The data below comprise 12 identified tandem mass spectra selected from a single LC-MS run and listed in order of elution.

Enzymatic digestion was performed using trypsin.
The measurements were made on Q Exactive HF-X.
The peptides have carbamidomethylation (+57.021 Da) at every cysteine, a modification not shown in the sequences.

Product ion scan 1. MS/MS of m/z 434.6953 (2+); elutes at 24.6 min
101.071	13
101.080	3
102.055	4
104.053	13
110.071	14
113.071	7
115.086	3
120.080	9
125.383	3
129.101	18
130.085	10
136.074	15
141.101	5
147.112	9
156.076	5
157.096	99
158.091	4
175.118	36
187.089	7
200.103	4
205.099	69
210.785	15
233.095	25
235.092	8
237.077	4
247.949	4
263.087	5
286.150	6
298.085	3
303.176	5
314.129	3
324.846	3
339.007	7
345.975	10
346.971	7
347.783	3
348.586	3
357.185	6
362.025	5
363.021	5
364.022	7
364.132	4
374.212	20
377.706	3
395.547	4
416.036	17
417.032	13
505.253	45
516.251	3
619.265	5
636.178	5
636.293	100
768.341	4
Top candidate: TMMMAQR
Probability: 0.99
Mods: none | Error: -0.5 ppm | Precursor neutral mass: 867.376 Da
Ions assigned:
* 101.071 = immonium Q
* 104.053 = immonium M
* 158.091 = y(1)-NH3
* 175.118 = y(1)
* 200.103 = AQ internal
* 205.099 = a(2)
* 233.095 = b(2)
* 235.092 = MM-CO internal
* 263.087 = MM internal
* 286.150 = y(2)-NH3
* 303.176 = y(2)
* 357.185 = y(3)-NH3
* 364.132 = b(3)
* 374.212 = y(3)
* 505.253 = y(4)
* 619.265 = y(5)-NH3
* 636.293 = y(5)

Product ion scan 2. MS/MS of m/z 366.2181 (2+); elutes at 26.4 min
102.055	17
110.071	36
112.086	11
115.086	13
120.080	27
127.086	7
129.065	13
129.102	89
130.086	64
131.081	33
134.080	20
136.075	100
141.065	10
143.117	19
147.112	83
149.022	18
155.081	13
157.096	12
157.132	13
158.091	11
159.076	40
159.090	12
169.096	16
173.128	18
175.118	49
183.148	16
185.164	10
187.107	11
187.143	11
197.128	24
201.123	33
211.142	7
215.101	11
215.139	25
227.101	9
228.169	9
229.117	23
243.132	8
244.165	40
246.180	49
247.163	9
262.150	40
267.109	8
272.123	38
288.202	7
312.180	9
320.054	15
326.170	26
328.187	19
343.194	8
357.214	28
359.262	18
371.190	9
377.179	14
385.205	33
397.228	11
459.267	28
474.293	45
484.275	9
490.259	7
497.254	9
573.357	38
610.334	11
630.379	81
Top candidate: TGVDIVK
Probability: 0.99
Mods: none | Error: -1.2 ppm | Precursor neutral mass: 730.422 Da
Ions assigned:
* 129.102 = y(1)-H2O
* 130.086 = y(1)-NH3
* 131.081 = a(2)
* 141.065 = b(2)-H2O
* 147.112 = y(1)
* 159.076 = b(2)
* 228.169 = y(2)-H2O
* 246.180 = y(2)
* 272.123 = GVD internal
* 328.187 = VDI internal
* 357.214 = parent-H2O 2+
* 359.262 = y(3)
* 385.205 = GVDI internal
* 474.293 = y(4)
* 573.357 = y(5)
* 630.379 = y(6)

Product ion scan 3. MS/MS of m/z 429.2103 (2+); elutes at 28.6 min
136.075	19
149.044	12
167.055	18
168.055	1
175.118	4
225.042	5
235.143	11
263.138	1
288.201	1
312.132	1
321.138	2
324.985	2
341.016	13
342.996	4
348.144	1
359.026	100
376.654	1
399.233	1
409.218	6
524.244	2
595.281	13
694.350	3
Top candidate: YVADSFR
Probability: 0.99
Mods: none | Error: -2.2 ppm | Precursor neutral mass: 856.406 Da
Ions assigned:
* 136.075 = immonium Y
* 175.118 = y(1)
* 235.143 = a(2)
* 263.138 = b(2)
* 409.218 = y(3)
* 524.244 = y(4)
* 595.281 = y(5)
* 694.350 = y(6)

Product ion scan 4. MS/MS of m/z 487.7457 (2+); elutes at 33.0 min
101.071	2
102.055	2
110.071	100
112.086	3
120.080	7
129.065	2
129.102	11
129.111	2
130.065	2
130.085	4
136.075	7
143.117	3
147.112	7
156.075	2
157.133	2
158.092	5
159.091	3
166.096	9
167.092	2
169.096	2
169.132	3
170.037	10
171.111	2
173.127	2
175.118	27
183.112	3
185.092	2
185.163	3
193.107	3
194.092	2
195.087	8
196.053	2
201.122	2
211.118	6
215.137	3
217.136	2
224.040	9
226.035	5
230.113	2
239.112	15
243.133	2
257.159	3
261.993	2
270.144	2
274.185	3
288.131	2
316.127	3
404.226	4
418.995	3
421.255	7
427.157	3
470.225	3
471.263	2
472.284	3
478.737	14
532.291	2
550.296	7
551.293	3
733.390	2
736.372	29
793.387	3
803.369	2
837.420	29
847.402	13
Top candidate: HTWEFVR
Probability: 0.99
Mods: none | Error: -0.2 ppm | Precursor neutral mass: 973.477 Da
Ions assigned:
* 102.055 = immonium E
* 110.071 = immonium H
* 112.086 = immonium R-NH3
* 120.080 = immonium F
* 129.111 = immonium R
* 158.092 = y(1)-NH3
* 159.091 = immonium W
* 175.118 = y(1)
* 211.118 = a(2)
* 239.112 = b(2)
* 257.159 = y(2)-NH3
* 274.185 = y(2)
* 288.131 = TW internal
* 316.127 = WE internal
* 404.226 = y(3)-NH3
* 421.255 = y(3)
* 478.737 = parent-H2O 2+
* 550.296 = y(4)
* 736.372 = y(5)
* 837.420 = y(6)

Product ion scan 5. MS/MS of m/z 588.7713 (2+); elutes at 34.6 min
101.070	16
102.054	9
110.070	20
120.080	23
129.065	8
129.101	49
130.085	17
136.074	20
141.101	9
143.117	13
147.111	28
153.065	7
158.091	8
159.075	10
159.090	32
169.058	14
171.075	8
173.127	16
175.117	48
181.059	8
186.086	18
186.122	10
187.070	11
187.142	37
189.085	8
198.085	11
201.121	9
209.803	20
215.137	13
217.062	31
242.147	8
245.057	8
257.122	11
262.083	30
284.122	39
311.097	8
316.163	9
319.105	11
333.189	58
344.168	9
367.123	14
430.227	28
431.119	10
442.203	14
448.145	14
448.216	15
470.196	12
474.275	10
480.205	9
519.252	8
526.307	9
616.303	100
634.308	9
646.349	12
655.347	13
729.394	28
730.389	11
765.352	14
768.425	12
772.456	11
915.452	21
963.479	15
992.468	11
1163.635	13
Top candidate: M[Oxidation]NGELPADWK
Probability: 0.99
Mods: oxidation on M1 | Error: -0.1 ppm | Precursor neutral mass: 1175.528 Da
Ions assigned:
* 102.054 = immonium E
* 129.101 = y(1)-H2O
* 130.085 = y(1)-NH3
* 147.111 = y(1)
* 159.090 = immonium W
* 198.085 = b(2)-CH4SO
* 245.057 = b(2)-NH3
* 262.083 = b(2)
* 284.122 = PAD internal
* 316.163 = y(2)-NH3
* 319.105 = b(3)
* 333.189 = y(2)
* 431.119 = b(4)-NH3
* 448.145 = b(4)
* 448.216 = y(3)
* 470.196 = PADW internal
* 519.252 = y(4)
* 616.303 = y(5)
* 915.452 = y(8)

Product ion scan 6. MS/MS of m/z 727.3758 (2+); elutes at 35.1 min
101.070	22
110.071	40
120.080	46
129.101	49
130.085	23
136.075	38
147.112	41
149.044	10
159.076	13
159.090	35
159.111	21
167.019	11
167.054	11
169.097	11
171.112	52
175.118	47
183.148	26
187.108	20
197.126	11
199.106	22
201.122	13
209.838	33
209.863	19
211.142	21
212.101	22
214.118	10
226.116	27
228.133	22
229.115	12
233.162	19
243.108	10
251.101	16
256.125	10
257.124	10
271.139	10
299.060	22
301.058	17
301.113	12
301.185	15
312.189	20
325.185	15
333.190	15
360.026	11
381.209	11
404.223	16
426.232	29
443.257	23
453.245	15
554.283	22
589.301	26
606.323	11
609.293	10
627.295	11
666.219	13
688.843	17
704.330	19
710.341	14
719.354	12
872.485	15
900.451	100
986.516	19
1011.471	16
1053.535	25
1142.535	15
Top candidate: TPLNQPVDGQAWK
Probability: 0.99
Mods: none | Error: +0.6 ppm | Precursor neutral mass: 1452.737 Da
Ions assigned:
* 101.070 = immonium Q
* 129.101 = y(1)-H2O
* 130.085 = y(1)-NH3
* 147.112 = y(1)
* 159.090 = immonium W
* 171.112 = a(2)
* 199.106 = b(2)
* 257.124 = GQA internal
* 301.113 = DGQ internal
* 312.189 = b(3)
* 325.185 = PLN internal
* 333.190 = y(2)
* 404.223 = y(3)
* 426.232 = b(4)
* 453.245 = PLNQ internal
* 554.283 = b(5)
* 589.301 = y(5)
* 704.330 = y(6)
* 900.451 = y(8)
* 1011.471 = y(9)-NH3

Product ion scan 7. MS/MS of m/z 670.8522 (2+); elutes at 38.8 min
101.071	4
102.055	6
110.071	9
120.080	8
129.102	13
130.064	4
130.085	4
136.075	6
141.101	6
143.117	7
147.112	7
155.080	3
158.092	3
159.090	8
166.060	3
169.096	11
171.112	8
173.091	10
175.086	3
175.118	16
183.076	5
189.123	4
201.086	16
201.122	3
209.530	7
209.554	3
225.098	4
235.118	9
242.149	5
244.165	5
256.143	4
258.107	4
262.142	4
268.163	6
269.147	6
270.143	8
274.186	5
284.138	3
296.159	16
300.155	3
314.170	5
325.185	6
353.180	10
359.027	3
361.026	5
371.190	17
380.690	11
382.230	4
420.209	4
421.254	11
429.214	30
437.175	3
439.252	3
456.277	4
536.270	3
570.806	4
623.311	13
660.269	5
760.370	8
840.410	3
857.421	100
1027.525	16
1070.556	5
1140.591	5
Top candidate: EALGLPHSDVFR
Probability: 0.99
Mods: none | Error: +1.0 ppm | Precursor neutral mass: 1339.690 Da
Ions assigned:
* 102.055 = a(1)
* 110.071 = immonium H
* 120.080 = immonium F
* 143.117 = LG-CO internal
* 158.092 = y(1)-NH3
* 171.112 = LG internal
* 173.091 = a(2)
* 175.118 = y(1)
* 183.076 = b(2)-H2O
* 201.086 = b(2)
* 225.098 = HS internal
* 235.118 = PH internal
* 242.149 = ALG internal
* 268.163 = GLP internal
* 296.159 = b(3)-H2O
* 314.170 = b(3)
* 353.180 = b(4)-H2O
* 371.190 = b(4)
* 380.690 = y(6) 2+
* 420.209 = y(7)-H2O 2+
* 421.254 = y(3)
* 429.214 = y(7) 2+
* 437.175 = PHSD internal
* 570.806 = y(10) 2+
* 623.311 = y(5)
* 760.370 = y(6)
* 857.421 = y(7)
* 1027.525 = y(9)

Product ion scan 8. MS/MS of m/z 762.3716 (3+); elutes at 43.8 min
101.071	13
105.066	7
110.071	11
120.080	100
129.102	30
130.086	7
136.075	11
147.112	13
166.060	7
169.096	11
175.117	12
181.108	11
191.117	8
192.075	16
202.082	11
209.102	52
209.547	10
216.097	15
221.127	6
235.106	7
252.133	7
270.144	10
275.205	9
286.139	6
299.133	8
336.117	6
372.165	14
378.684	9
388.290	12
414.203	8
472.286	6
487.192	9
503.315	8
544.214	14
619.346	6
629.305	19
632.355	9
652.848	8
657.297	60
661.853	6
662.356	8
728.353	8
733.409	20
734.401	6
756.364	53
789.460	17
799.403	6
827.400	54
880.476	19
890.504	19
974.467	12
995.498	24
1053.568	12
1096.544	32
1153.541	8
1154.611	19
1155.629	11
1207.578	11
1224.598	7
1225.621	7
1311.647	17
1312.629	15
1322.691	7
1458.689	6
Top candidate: AHYDGIVAFSQTDFTEDLKK
Probability: 0.99
Mods: none | Error: -3.6 ppm | Precursor neutral mass: 2284.093 Da
Ions assigned:
* 101.071 = immonium Q
* 110.071 = immonium H
* 120.080 = immonium F
* 129.102 = y(1)-H2O
* 130.086 = y(1)-NH3
* 136.075 = immonium Y
* 147.112 = y(1)
* 181.108 = a(2)
* 209.102 = b(2)
* 216.097 = SQ internal
* 235.106 = FS internal
* 275.205 = y(2)
* 286.139 = DGI internal
* 336.117 = YDG internal
* 372.165 = b(3)
* 378.684 = b(7) 2+
* 388.290 = y(3)
* 414.203 = b(8) 2+
* 487.192 = b(4)
* 503.315 = y(4)
* 544.214 = b(5)
* 629.305 = a(6)
* 632.355 = y(5)
* 657.297 = b(6)
* 733.409 = y(6)
* 756.364 = b(7)
* 799.403 = a(8)
* 827.400 = b(8)
* 880.476 = y(7)
* 974.467 = b(9)
* 995.498 = y(8)
* 1096.544 = y(9)
* 1207.578 = y(10)-NH3
* 1224.598 = y(10)
* 1311.647 = y(11)
* 1458.689 = y(12)

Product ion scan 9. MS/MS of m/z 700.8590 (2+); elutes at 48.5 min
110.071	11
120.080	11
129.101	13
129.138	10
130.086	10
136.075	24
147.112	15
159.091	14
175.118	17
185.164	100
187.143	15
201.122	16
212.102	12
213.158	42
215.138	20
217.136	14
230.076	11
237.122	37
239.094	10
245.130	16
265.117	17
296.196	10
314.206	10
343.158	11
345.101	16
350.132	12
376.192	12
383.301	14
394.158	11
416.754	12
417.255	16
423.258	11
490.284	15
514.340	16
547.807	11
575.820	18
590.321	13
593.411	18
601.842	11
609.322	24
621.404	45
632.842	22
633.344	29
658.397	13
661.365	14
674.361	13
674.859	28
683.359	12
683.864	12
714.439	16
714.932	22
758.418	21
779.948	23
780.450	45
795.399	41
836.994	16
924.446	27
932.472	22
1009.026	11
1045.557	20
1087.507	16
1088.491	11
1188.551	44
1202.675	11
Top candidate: IVTYEWGEYLK
Probability: 0.99
Mods: none | Error: +0.8 ppm | Precursor neutral mass: 1399.703 Da
Ions assigned:
* 129.101 = y(1)-H2O
* 130.086 = y(1)-NH3
* 136.075 = immonium Y
* 147.112 = y(1)
* 159.091 = immonium W
* 185.164 = a(2)
* 213.158 = b(2)
* 296.196 = b(3)-H2O
* 314.206 = b(3)
* 350.132 = GEY internal
* 394.158 = TYE internal
* 423.258 = y(3)
* 609.322 = y(5)
* 795.399 = y(6)
* 924.446 = y(7)
* 1087.507 = y(8)
* 1188.551 = y(9)

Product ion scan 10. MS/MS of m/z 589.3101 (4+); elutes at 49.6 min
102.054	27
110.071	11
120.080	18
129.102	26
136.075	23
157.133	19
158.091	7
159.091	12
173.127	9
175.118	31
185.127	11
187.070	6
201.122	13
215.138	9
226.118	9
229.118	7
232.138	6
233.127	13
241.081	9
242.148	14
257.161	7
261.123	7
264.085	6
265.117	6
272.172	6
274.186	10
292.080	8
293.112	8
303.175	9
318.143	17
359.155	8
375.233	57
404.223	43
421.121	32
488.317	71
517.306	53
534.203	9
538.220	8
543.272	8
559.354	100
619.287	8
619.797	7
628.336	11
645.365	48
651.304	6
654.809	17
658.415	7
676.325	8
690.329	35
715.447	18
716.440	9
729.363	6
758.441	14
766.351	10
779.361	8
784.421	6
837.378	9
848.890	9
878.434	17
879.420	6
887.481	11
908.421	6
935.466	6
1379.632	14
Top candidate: DKDLAWIEEHAAPYGVALTVR
Probability: 0.99
Mods: none | Error: +2.0 ppm | Precursor neutral mass: 2353.211 Da
Ions assigned:
* 102.054 = immonium E
* 110.071 = immonium H
* 136.075 = immonium Y
* 157.133 = LA-CO internal
* 158.091 = y(1)-NH3
* 159.091 = immonium W
* 173.127 = TV-CO internal
* 175.118 = y(1)
* 185.127 = LA internal
* 201.122 = TV internal
* 215.138 = LT internal
* 226.118 = b(2)-H2O
* 229.118 = DL internal
* 233.127 = PY-CO internal
* 257.161 = y(2)-NH3
* 261.123 = PY internal
* 274.186 = y(2)
* 318.143 = PYG internal
* 359.155 = b(3)
* 375.233 = y(3)
* 488.317 = y(4)
* 543.272 = b(5)
* 559.354 = y(5)
* 619.287 = b(10) 2+
* 628.336 = y(17) 3+
* 654.809 = b(11) 2+
* 658.415 = y(6)
* 690.329 = b(12) 2+
* 715.447 = y(7)
* 729.363 = b(6)
* 848.890 = b(15) 2+
* 1379.632 = b(12)

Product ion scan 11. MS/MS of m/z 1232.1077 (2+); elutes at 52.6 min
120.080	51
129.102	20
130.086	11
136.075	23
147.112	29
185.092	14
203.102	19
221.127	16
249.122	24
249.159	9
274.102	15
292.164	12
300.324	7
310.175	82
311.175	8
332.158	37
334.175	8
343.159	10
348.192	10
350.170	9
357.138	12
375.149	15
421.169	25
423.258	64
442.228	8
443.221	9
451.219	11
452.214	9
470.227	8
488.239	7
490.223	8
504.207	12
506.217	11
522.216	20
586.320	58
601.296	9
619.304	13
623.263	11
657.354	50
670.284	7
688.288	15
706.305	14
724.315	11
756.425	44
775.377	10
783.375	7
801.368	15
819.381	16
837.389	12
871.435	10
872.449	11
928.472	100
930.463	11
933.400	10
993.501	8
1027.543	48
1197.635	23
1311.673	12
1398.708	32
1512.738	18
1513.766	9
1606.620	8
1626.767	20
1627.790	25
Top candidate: TTFTGDTLNNSNGLVGDVAYLYK
Probability: 0.99
Mods: none | Error: +1.8 ppm | Precursor neutral mass: 2462.201 Da
Ions assigned:
* 120.080 = immonium F
* 129.102 = y(1)-H2O
* 130.086 = y(1)-NH3
* 136.075 = immonium Y
* 147.112 = y(1)
* 185.092 = b(2)-H2O
* 203.102 = b(2)
* 221.127 = TF-CO internal
* 249.122 = TF internal
* 274.102 = TGD internal
* 292.164 = y(2)-H2O
* 310.175 = y(2)
* 332.158 = b(3)-H2O
* 334.175 = VAY internal
* 343.159 = GDVA internal
* 348.192 = AYL internal
* 350.170 = b(3)
* 375.149 = TGDT internal
* 421.169 = FTGD internal
* 423.258 = y(3)
* 443.221 = TLNN internal
* 451.219 = b(4)
* 490.223 = b(5)-H2O
* 586.320 = y(4)
* 623.263 = b(6)
* 657.354 = y(5)
* 706.305 = b(7)-H2O
* 724.315 = b(7)
* 756.425 = y(6)
* 819.381 = b(8)-H2O
* 837.389 = b(8)
* 871.435 = y(7)
* 928.472 = y(8)
* 1027.543 = y(9)
* 1197.635 = y(11)
* 1311.673 = y(12)
* 1398.708 = y(13)
* 1512.738 = y(14)

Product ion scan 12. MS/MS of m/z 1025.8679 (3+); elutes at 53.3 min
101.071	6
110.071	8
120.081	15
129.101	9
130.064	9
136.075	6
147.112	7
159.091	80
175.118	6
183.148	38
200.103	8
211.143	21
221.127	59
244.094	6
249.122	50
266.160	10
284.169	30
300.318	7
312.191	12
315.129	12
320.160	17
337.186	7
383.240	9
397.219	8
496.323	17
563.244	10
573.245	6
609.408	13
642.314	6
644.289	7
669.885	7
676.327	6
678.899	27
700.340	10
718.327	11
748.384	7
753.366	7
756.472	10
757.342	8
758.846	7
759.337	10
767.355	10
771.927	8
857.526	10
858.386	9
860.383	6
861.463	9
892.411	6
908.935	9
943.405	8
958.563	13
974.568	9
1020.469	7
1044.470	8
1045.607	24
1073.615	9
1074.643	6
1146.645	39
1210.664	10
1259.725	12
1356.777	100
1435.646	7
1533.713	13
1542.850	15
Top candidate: TFAQDLTDQKGDNVWPITSTTFILVHK
Probability: 0.99
Mods: none | Error: +3.4 ppm | Precursor neutral mass: 3074.582 Da
Ions assigned:
* 101.071 = immonium Q
* 110.071 = immonium H
* 120.081 = immonium F
* 129.101 = y(1)-H2O
* 147.112 = y(1)
* 159.091 = immonium W
* 183.148 = PI-CO internal
* 200.103 = AQ internal
* 211.143 = PI internal
* 221.127 = a(2)
* 244.094 = QD internal
* 249.122 = b(2)
* 266.160 = y(2)-H2O
* 284.169 = y(2)
* 312.191 = PIT internal
* 315.129 = AQD internal
* 320.160 = b(3)
* 383.240 = y(3)
* 496.323 = y(4)
* 563.244 = b(5)
* 609.408 = y(5)
* 669.885 = y(12)-H2O 2+
* 676.327 = b(6)
* 678.899 = y(12) 2+
* 756.472 = y(6)
* 758.846 = b(14)-NH3 2+
* 767.355 = b(14) 2+
* 771.927 = y(13) 2+
* 857.526 = y(7)
* 892.411 = b(8)
* 908.935 = b(16) 2+
* 958.563 = y(8)
* 1020.469 = b(9)
* 1045.607 = y(9)
* 1146.645 = y(10)
* 1259.725 = y(11)
* 1356.777 = y(12)
* 1533.713 = b(14)
* 1542.850 = y(13)